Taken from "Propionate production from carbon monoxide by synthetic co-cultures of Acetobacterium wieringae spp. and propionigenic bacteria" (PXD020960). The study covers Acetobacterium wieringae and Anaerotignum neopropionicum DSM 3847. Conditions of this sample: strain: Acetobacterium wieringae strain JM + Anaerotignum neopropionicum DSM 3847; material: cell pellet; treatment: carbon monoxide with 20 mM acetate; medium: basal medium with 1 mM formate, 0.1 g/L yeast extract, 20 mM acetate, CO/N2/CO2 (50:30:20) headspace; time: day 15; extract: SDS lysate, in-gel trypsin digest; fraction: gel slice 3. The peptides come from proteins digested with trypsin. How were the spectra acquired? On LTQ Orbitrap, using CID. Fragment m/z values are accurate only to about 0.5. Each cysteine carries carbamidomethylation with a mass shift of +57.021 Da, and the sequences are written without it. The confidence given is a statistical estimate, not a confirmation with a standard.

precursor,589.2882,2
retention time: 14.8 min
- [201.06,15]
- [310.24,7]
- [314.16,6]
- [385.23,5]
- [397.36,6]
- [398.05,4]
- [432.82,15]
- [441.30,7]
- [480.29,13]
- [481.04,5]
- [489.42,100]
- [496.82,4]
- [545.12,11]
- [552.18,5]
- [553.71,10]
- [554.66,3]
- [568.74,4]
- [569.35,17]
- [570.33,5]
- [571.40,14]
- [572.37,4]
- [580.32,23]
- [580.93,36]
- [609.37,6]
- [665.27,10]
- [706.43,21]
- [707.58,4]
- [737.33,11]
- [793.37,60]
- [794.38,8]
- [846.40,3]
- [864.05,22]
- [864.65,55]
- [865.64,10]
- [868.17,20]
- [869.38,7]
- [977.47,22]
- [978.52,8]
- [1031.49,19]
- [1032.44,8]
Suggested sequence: AEIASHQMYK (prob. 0.99)
Modifications: none
Calculated monoisotopic mass: 1176.5597 Da
Error: +1.8 ppm
Protein's organism: Acetobacterium wieringae
Stretches of unproven order: none
Assigned peaks: 201.06 (b2) | 310.24 (y2) | 314.16 (b3) | 385.23 (b4) | 397.36 (y6^2+) | 432.82 (y7^2+) | 441.30 (y3) | 480.29 (y8-H2O^2+) | 489.42 (y8^2+) | 552.18 (y4-NH3) | 553.71 (y9^2+) | 569.35 (y4) | 570.33 (y4 isotope) | 580.32 (parent-H2O^2+) | 609.37 (b6) | 706.43 (y5) | 707.58 (y5 isotope) | 737.33 (b7) | 793.37 (y6) | 794.38 (y6 isotope) | 846.40 (y7-H2O) | 864.65 (y7) | 865.64 (y7 isotope) | 868.17 (b8) | 977.47 (y8) | 978.52 (y8 isotope) | 1031.49 (b9) | 1032.44 (b9 isotope)